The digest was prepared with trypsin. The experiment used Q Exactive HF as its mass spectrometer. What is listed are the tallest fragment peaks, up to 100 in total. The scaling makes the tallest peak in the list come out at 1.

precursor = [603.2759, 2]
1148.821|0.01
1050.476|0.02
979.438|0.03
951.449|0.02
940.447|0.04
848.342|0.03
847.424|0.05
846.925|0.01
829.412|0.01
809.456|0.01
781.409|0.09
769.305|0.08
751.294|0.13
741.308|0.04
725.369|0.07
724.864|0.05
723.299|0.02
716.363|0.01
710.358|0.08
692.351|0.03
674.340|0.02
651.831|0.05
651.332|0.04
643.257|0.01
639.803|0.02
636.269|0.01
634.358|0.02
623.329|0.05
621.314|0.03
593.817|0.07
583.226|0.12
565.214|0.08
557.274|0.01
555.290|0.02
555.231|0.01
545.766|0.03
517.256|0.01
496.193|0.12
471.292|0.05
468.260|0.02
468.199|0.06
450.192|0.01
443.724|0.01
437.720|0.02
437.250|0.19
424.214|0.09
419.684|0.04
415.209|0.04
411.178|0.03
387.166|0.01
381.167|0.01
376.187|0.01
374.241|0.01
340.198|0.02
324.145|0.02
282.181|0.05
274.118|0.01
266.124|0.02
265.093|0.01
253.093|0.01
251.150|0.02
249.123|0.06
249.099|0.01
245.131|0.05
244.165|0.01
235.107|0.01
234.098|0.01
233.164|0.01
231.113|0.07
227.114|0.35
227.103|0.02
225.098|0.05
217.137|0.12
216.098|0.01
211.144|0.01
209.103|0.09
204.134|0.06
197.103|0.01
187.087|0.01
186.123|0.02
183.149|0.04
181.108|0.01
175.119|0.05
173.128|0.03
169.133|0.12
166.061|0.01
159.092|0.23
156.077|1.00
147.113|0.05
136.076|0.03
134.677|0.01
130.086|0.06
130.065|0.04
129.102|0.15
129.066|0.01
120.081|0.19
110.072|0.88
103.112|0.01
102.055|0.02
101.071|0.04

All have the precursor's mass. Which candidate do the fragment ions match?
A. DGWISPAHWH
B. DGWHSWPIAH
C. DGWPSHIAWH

DGWHSWPIAH, choice B. A count of matched b and y ions gives 6 for A, 15 for B and 6 for C.

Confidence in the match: very high
Peak annotations:
110.072 → H immonium
156.077 → y(1)
159.092 → W immonium
183.149 → internal PI-CO
197.103 → internal HS-CO
209.103 → y(2)-H2O
211.144 → internal PI
225.098 → internal HS
227.114 → y(2)
274.118 → internal SW
282.181 → internal PIA
324.145 → internal WH
340.198 → y(3)
381.167 → internal GWH
411.178 → internal WHS
415.209 → y(7)-H2O²⁺
424.214 → y(7)²⁺
437.250 → y(4)
468.199 → a(4)
468.260 → internal WPIA
496.193 → b(4)
517.256 → y(8)²⁺
545.766 → y(9)²⁺
555.231 → a(5)
565.214 → b(5)-H2O
583.226 → b(5)
623.329 → y(5)
692.351 → y(6)-H2O
710.358 → y(6)
741.308 → a(6)
751.294 → b(6)-H2O
769.305 → b(6)
829.412 → y(7)-H2O
847.424 → y(7)
848.342 → b(7)-H2O
951.449 → a(8)
979.438 → b(8)
1050.476 → b(9)